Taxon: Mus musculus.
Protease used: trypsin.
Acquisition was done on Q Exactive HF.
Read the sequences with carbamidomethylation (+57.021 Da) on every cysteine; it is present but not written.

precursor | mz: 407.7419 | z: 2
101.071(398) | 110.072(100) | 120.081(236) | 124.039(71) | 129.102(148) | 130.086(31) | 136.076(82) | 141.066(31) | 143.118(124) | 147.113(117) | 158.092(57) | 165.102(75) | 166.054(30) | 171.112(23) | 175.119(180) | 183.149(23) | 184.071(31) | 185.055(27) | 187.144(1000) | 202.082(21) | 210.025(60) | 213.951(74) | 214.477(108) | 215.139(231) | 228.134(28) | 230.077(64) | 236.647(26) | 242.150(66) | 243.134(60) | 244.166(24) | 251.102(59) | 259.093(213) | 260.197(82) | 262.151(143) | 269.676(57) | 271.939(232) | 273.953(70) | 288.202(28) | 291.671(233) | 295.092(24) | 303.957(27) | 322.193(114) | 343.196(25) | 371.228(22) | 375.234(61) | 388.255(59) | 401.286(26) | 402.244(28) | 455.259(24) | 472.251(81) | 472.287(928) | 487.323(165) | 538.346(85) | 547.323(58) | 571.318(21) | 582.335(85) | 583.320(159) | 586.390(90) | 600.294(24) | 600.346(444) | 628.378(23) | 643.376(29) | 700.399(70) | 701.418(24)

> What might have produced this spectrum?
TLQPLSR (98%)

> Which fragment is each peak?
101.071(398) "imm(Q)" | 110.072(100) "?" | 120.081(236) "?" | 124.039(71) "?" | 129.102(148) "?" | 130.086(31) "?" | 136.076(82) "?" | 141.066(31) "?" | 143.118(124) "?" | 147.113(117) "?" | 158.092(57) "y1-NH3" | 165.102(75) "?" | 166.054(30) "?" | 171.112(23) "?" | 175.119(180) "y1" | 183.149(23) "?" | 184.071(31) "?" | 185.055(27) "?" | 187.144(1000) "a2" | 202.082(21) "?" | 210.025(60) "?" | 213.951(74) "?" | 214.477(108) "?" | 215.139(231) "b2" | 228.134(28) "y4-NH3^2+" | 230.077(64) "?" | 236.647(26) "y4^2+" | 242.150(66) "LQ internal" | 243.134(60) "?" | 244.166(24) "?" | 251.102(59) "?" | 259.093(213) "?" | 260.197(82) "?" | 262.151(143) "y2" | 269.676(57) "?" | 271.939(232) "?" | 273.953(70) "?" | 288.202(28) "?" | 291.671(233) "y5-H2O^2+" | 295.092(24) "?" | 303.957(27) "?" | 322.193(114) "?" | 343.196(25) "b3" | 371.228(22) "?" | 375.234(61) "y3" | 388.255(59) "?" | 401.286(26) "?" | 402.244(28) "?" | 455.259(24) "y4-NH3" | 472.251(81) "?" | 472.287(928) "y4" | 487.323(165) "?" | 538.346(85) "?" | 547.323(58) "?" | 571.318(21) "?" | 582.335(85) "y5-H2O" | 583.320(159) "y5-NH3" | 586.390(90) "?" | 600.294(24) "?" | 600.346(444) "y5" | 628.378(23) "?" | 643.376(29) "?" | 700.399(70) "?" | 701.418(24) "?"

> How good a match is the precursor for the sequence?
Calculated m/z: 407.7427; error: -2.0 ppm.

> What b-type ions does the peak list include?
b2 and b3.

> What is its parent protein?
Pentatricopeptide repeat-containing protein 2, mitochondrial (Ptcd2, Q8R3K3), residues 370 to 376.